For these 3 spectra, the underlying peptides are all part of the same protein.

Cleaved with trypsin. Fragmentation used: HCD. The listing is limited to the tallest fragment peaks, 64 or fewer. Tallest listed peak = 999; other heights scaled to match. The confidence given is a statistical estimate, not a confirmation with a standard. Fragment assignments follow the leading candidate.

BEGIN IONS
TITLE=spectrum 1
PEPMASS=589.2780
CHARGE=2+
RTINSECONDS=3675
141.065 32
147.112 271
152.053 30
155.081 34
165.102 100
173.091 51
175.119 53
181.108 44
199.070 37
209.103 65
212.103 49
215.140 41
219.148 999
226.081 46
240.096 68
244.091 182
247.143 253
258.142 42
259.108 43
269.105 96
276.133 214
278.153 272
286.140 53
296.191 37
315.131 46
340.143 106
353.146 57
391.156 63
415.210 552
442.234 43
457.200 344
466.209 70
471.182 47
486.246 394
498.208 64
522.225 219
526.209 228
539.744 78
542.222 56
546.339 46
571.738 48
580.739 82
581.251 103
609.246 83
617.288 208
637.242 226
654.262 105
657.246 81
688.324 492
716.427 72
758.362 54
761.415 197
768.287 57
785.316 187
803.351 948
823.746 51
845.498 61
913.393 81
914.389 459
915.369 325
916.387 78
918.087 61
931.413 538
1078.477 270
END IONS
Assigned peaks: y1+ +K at 147.112 | y2+ +M at 278.153 | y3+ +H at 415.210 | y4+ +A at 486.246 | y5+ +M at 617.288 | y6+ +A at 688.324 | y7+ +D at 803.351 | y8+ +Q at 931.413 | y8++ at 466.209 | y9+ +F at 1078.477 | y9++ at 539.744 | b2+ +VF at 247.143 | y8-H2O+ at 913.393 | y8-NH3+ at 914.389 | y8-H2O++ at 457.200 | a2+ at 219.148 | AH-CO internal at 181.108 | AH internal at 209.103 | QD internal at 244.091 | HM internal at 269.105 | FQ internal at 276.133 | QDA internal at 315.131 | MAH internal at 340.143 | MAHM internal at 471.182
Top candidate: VFQDAMAHMK - near certain

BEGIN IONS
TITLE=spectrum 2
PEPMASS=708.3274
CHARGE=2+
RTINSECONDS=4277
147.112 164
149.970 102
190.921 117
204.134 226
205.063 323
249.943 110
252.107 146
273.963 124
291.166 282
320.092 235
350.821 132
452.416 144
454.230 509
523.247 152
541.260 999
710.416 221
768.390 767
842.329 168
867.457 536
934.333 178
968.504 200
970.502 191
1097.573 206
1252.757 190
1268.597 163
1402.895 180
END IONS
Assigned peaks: y1+ +K at 147.112 | y2+ +G at 204.134 | y3+ +S at 291.166 | y4+ +Y at 454.230 | y5+ +S at 541.260 | y7+ +NI at 768.390 | y8+ +V at 867.457 | y9+ +T at 968.504 | y12+ +GDQ at 1268.597 | b2+ +M[Oxidation]G at 205.063 | b3+ +D at 320.092 | y5-H2O+ at 523.247
Top candidate: M[Oxidation]GDQTVNISYSGK - near certain

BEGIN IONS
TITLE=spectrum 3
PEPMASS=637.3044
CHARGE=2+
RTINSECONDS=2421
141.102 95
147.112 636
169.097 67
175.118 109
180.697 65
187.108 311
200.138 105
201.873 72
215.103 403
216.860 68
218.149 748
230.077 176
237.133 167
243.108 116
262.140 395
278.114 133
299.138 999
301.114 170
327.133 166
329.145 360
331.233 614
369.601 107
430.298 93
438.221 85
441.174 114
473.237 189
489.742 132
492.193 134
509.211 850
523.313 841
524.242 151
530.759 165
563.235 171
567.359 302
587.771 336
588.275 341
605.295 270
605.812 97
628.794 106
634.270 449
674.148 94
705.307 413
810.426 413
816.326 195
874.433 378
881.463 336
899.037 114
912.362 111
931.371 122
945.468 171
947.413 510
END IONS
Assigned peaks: y1+ +K at 147.112 | y2+ +A at 218.149 | y3+ +L at 331.233 | y4+ +V at 430.298 | y5+ +H at 567.359 | y7+ +C[Carbamidomethyl]M[Oxidation] at 874.433 | y8+ +A at 945.468 | y8++ at 473.237 | y10++ +DN at 587.771 | b2+ +VD at 215.103 | b3+ +N at 329.145 | y2-H2O+ at 200.138 | y7-CH4SO+ at 810.426 | y8-CH4SO+ at 881.463 | a2+ at 187.108 | precursor-NH3++ at 628.794 | DNA internal at 301.114 | y10++ M+1 at 588.275
Top candidate: VDNAC[Carbamidomethyl]M[Oxidation]HVLAK - near certain
Another precursor seems to contribute: YYNQAAADDDK [z=2] - y2+ at 262.140 | b2+ at 327.133 | b3+ at 441.174 | y4+ at 492.193 | y6+ at 634.270 | y7+ at 705.307

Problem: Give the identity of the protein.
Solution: Phosphate-specific transport system accessory protein PhoU (B9G79_13525, A0A1Z3NAQ3, Bdellovibrio bacteriovorus).

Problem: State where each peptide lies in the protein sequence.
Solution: VDNACMHVLAK (59-69), MGDQTVNISYSGK (93-105), VFQDAMAHMK (163-172).

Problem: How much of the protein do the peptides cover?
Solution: Covered: 34 of 221 residues = 15%.